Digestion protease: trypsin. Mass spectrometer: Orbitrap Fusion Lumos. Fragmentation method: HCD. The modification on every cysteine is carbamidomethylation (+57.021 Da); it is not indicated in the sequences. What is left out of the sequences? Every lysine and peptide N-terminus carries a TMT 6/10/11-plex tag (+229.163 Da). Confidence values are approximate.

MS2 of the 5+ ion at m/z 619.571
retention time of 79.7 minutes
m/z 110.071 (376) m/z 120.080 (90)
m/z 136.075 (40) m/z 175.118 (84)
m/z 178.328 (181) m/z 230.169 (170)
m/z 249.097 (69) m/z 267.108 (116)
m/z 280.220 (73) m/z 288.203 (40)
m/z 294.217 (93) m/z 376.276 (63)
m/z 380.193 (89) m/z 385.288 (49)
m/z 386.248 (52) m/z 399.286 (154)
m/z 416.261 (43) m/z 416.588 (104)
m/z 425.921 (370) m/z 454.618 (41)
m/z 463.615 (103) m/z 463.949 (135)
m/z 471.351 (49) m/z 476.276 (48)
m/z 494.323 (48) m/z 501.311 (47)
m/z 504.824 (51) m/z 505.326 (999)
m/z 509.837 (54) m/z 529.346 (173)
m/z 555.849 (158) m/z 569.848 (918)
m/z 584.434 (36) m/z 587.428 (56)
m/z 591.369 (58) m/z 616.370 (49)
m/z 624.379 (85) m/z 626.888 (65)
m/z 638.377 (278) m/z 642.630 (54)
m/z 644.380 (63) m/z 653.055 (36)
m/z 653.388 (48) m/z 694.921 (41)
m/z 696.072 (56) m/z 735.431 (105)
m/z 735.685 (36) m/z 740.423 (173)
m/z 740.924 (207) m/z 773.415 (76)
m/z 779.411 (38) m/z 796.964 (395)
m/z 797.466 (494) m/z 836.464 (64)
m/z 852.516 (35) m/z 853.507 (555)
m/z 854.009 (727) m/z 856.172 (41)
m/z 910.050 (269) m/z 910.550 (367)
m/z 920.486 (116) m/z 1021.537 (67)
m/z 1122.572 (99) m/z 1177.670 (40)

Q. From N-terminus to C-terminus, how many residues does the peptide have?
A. Number of residues: 20.

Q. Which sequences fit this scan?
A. KPIPDEHLILKTTFEDLIQR (prob. 0.99)

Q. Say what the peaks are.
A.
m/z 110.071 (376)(imm H) m/z 120.080 (90)(imm F)
m/z 136.075 (40)(n/a) m/z 175.118 (84)(y1+)
m/z 178.328 (181)(n/a) m/z 230.169 (170)(intact tag)
m/z 249.097 (69)(internal EH-H2O) m/z 267.108 (116)(internal EH)
m/z 280.220 (73)(n/a) m/z 288.203 (40)(n/a)
m/z 294.217 (93)(b1++) m/z 376.276 (63)(n/a)
m/z 380.193 (89)(internal EHL) m/z 385.288 (49)(n/a)
m/z 386.248 (52)(n/a) m/z 399.286 (154)(b3++)
m/z 416.261 (43)(y3+) m/z 416.588 (104)(n/a)
m/z 425.921 (370)(b7+++) m/z 454.618 (41)(n/a)
m/z 463.615 (103)(b8+++) m/z 463.949 (135)(b8+++ M+1)
m/z 471.351 (49)(internal LK) m/z 476.276 (48)(n/a)
m/z 494.323 (48)(n/a) m/z 501.311 (47)(b9+++)
m/z 504.824 (51)(n/a) m/z 505.326 (999)(b5++)
m/z 509.837 (54)(n/a) m/z 529.346 (173)(y4+)
m/z 555.849 (158)(n/a) m/z 569.848 (918)(b6++)
m/z 584.434 (36)(internal ILK) m/z 587.428 (56)(b1+)
m/z 591.369 (58)(n/a) m/z 616.370 (49)(n/a)
m/z 624.379 (85)(n/a) m/z 626.888 (65)(n/a)
m/z 638.377 (278)(b7++) m/z 642.630 (54)(n/a)
m/z 644.380 (63)(n/a) m/z 653.055 (36)(n/a)
m/z 653.388 (48)(n/a) m/z 694.921 (41)(b8++)
m/z 696.072 (56)(n/a) m/z 735.431 (105)(n/a)
m/z 735.685 (36)(n/a) m/z 740.423 (173)(y10++)
m/z 740.924 (207)(y10++ M+1) m/z 773.415 (76)(y6+)
m/z 779.411 (38)(n/a) m/z 796.964 (395)(y11++)
m/z 797.466 (494)(y11++ M+1) m/z 836.464 (64)(n/a)
m/z 852.516 (35)(n/a) m/z 853.507 (555)(y12++)
m/z 854.009 (727)(y12++ M+1) m/z 856.172 (41)(n/a)
m/z 910.050 (269)(y13++) m/z 910.550 (367)(y13++ M+1)
m/z 920.486 (116)(y7+) m/z 1021.537 (67)(y8+)
m/z 1122.572 (99)(y9+) m/z 1177.670 (40)(n/a)

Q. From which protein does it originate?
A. Protein transport protein Sec31A (SEC31A, O94979), residues 1110 to 1129.

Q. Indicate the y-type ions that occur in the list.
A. y1, y3, y4, y6, y7, y8, y9, y10, y11, y12 and y13.

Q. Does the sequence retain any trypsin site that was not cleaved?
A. 1; cleavage was missed after K11.